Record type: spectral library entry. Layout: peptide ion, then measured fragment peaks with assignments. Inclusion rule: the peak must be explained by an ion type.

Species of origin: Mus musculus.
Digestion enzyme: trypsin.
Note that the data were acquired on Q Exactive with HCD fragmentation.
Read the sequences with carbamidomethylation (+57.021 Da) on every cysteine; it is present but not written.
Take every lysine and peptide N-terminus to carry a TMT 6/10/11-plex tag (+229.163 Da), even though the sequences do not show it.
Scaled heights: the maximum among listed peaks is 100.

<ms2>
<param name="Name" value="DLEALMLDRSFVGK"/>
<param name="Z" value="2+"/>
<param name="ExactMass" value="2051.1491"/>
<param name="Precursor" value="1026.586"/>
<mz>230.170 376.276 1018.573 345.197 587.328 658.361 433.297 120.081 771.445 766.469 1018.072 458.281 902.481 532.366 430.286 102.055 559.329 679.436</mz>
<I>100.0 66.6 23.9 20.0 17.0 15.4 15.1 14.1 12.1 11.4 10.7 8.0 7.2 5.7 2.7 2.4 2.1 1.9</I>
<ann>"cleaved tag" "y1" "precursor-NH3^2+ iso1" "b1" "b3" "b4" "y2" "imm(F)" "b5" "y5" "precursor-NH3^2+" "b2" "b6" "y3" "a2" "imm(E)" "a3" "y4"</ann>
</ms2>
Match confidence: high

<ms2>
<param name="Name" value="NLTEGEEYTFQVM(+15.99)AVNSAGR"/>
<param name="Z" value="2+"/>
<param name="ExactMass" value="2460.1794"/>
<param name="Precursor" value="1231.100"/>
<mz>230.170 344.214 457.298 316.219 429.303 558.346 175.119 873.453 1002.496 687.389 120.081 303.178 674.359 158.093 504.252 757.393 540.337 1199.093 603.320 136.076 856.459 390.210 487.226 1524.745 744.411 1131.585 215.114 1165.563 1267.612 1177.590 1266.599 276.135 845.462 659.395 232.142</mz>
<I>100.0 84.5 42.8 29.8 29.7 28.2 26.9 20.2 20.2 17.9 17.8 12.7 12.2 10.9 10.3 10.2 8.6 5.6 5.5 5.3 4.9 4.7 4.6 4.6 4.6 4.5 4.4 4.2 3.6 3.5 3.3 3.0 2.9 2.7 2.6</I>
<ann>"cleaved tag" "b1" "b2" "a1" "a2" "b3" "y1" "b6" "b7" "b4" "imm(F)" "y3" "y7" "y1-NH3" "y5" "y8-CH4SO" "b3-H2O" "precursor-CH4SO^2+" "y6" "imm(Y)" "y9-CH4SO" "y4" "y5-NH3" "y14-CH4SO" "b5" "y11-CH4SO" "y2-NH3" "b8" "b9 iso1" "y11-H2O" "b9" "internal FQ" "a6" "a4" "y2"</ann>
</ms2>
Match confidence: high

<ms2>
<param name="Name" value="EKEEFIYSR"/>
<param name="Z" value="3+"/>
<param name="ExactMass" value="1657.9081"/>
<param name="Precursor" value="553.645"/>
<mz>230.171 175.119 487.783 136.076 561.316 618.360 617.859 102.056 158.093 359.213 120.081 685.369 814.409 408.189 425.216 245.125 112.087 423.261 331.217 262.152 538.298 650.863 358.738 699.394</mz>
<I>100.0 85.5 75.4 59.8 59.0 40.6 28.7 27.8 25.3 18.8 17.0 13.2 12.7 11.9 11.1 6.6 6.4 6.1 6.1 6.0 5.0 3.9 3.7 3.4</I>
<ann>"cleaved tag" "y1" "b4^2+" "imm(Y)" "b5^2+" "b6^2+ iso1" "b6^2+" "imm(E)" "y1-NH3" "b1" "imm(F)" "y5" "y6" "y3-NH3" "y3" "y2-NH3" "imm(R-NH3)" "b3^2+" "a1" "y2" "y4" "y8^2+" "b2^2+" "b7^2+"</ann>
</ms2>
Match confidence: high

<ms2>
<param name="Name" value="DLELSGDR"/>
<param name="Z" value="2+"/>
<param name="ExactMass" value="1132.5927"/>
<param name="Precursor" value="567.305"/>
<mz>175.119 587.324 345.197 230.170 158.092 789.409 547.283 458.281 700.408 112.087 430.286 959.491 330.141 273.119 434.200 559.327 243.134 676.328 417.172 787.440 672.411 260.088 558.299 201.123 157.108 102.055 844.461 530.256 173.056 347.167 290.146 769.429</mz>
<I>100.0 50.6 35.5 23.9 22.9 22.4 16.1 15.9 13.3 10.6 9.1 8.7 6.5 6.2 6.2 5.9 5.3 4.2 4.0 3.9 3.5 3.4 3.2 3.0 3.0 2.6 2.4 2.4 2.4 1.3 1.2 1.2</I>
<ann>"y1" "b3" "b1" "cleaved tag" "y1-NH3" "y7" "y5" "b2" "b4" "imm(R-NH3)" "a2" "b7" "y3-NH3" "y2-NH3" "y4" "a3" "internal LE" "y6" "y4-NH3" "b5" "a4" "internal SGD" "precursor-H2O^2+" "internal LS" "y1-H2O" "imm(E)" "b6" "y5-NH3" "internal GD" "y3" "y2" "b5-H2O"</ann>
</ms2>
Match confidence: high